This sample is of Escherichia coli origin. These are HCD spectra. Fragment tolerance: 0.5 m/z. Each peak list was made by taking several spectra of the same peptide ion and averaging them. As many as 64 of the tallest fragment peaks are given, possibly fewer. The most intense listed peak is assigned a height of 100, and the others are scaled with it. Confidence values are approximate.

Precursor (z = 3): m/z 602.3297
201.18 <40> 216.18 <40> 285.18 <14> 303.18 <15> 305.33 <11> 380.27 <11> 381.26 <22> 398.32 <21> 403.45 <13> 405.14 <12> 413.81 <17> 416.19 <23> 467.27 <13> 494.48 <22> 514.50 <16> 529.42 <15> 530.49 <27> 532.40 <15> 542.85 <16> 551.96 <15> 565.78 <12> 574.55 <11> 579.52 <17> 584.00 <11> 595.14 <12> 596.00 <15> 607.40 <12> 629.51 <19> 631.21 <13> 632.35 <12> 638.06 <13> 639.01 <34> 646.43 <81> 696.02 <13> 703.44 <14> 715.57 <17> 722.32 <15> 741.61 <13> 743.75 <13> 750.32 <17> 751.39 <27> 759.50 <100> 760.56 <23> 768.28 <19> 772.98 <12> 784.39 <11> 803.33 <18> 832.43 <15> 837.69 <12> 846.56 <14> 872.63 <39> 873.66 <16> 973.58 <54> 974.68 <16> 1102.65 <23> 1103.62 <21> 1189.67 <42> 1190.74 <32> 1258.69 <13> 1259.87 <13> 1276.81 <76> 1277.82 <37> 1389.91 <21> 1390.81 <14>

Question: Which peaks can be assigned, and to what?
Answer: 403.45 [y3 +HL[+6.0201]K] | 532.40 [y4 +E] | 646.43 [y5 +N] | 759.50 [y6 +L] | 380.27 [y6^2] | 872.63 [y7 +L] | 973.58 [y8 +T] | 1102.65 [y9 +E] | 551.96 [y9^2] | 1189.67 [y10 +S] | 1276.81 [y11 +S] | 639.01 [y11^2] | 1389.91 [y12 +I] | 803.33 [y14^2 +SQ] | 846.56 [y15^2 +S] | 201.18 [b2 +LS] | 416.19 [b4 +SQ] | 529.42 [b5 +I] | 703.44 [b7 +SS] | 832.43 [b8 +E] | 467.27 [b9^2 +T] | 542.85 [y9-H2O^2] | 1258.69 [y11-H2O] | 837.69 [y15-H2O^2] | 398.32 [b4-H2O] | 760.56 [y6 iso1] | 873.66 [y7 iso1] | 974.68 [y8 iso1] | 1190.74 [y10 iso1] | 1277.82 [y11 iso1] | 1390.81 [y12 iso1]

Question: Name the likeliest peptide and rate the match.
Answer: LSSQISSETLLNEHL[+6.0201]K
Estimated confidence: near certain, 99%